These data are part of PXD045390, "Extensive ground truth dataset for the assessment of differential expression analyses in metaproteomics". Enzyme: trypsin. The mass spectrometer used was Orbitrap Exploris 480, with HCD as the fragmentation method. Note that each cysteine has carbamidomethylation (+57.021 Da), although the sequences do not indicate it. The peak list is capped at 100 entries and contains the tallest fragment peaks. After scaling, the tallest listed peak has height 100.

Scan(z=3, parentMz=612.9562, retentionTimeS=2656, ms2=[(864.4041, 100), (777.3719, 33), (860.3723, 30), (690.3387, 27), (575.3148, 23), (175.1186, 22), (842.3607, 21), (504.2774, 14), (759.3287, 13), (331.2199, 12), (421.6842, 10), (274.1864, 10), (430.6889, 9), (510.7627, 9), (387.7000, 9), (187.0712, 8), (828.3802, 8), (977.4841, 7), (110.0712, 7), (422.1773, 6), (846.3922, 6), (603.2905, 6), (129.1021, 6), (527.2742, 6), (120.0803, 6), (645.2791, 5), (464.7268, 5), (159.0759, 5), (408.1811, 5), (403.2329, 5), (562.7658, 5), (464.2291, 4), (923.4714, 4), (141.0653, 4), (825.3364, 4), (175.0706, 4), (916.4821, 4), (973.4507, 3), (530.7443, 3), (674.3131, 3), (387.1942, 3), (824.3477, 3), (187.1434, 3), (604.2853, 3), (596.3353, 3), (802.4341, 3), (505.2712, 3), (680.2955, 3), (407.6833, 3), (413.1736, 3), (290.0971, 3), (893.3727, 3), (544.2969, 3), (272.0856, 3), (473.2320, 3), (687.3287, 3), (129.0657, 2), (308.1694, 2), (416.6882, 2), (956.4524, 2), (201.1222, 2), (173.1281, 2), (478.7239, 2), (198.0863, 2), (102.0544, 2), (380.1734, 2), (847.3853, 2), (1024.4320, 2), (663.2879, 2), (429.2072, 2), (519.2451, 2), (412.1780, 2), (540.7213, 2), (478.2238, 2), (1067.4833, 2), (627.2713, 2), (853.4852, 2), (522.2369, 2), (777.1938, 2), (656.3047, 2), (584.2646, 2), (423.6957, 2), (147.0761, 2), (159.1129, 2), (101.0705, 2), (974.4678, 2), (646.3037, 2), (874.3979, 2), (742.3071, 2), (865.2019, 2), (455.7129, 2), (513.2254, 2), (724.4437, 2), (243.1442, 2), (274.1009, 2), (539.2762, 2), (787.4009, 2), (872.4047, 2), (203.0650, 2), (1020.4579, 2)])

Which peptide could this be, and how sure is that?
ADNKSENTLSSDATEVR, probability 99%

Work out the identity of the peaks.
{"102.0544": "imm E", "147.0761": "internal-SS-CO", "159.0759": "a2", "173.1281": "internal-LS-CO", "175.0706": "internal-SS", "175.1186": "y1", "187.0712": "b2", "201.1222": "internal-LS", "203.0650": "internal-SD", "243.1442": "internal-NK", "272.0856": "internal-SSD-H2O", "274.1009": "internal-SDA", "274.1864": "y2", "290.0971": "internal-SSD", "403.2329": "y3", "412.1780": "b4-NH3", "421.6842": "b8-H2O++", "422.1773": "b8-NH3++", "423.6957": "y8-H2O++", "429.2072": "b4", "430.6889": "b8++", "478.2238": "b9-H2O++", "478.7239": "b9-NH3++", "504.2774": "y4", "522.2369": "b10-NH3++", "530.7443": "b10++", "575.3148": "y5", "627.2713": "b6-H2O", "645.2791": "b6", "690.3387": "y6", "742.3071": "b7-NH3", "759.3287": "b7", "777.3719": "y7", "842.3607": "b8-H2O", "846.3922": "y8-H2O", "847.3853": "y8-NH3", "860.3723": "b8", "864.4041": "y8", "874.3979": "y16-H2O++", "973.4507": "b9", "977.4841": "y9"}

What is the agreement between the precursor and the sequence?
We calculate m/z 612.9572, so the error is -1.6 ppm.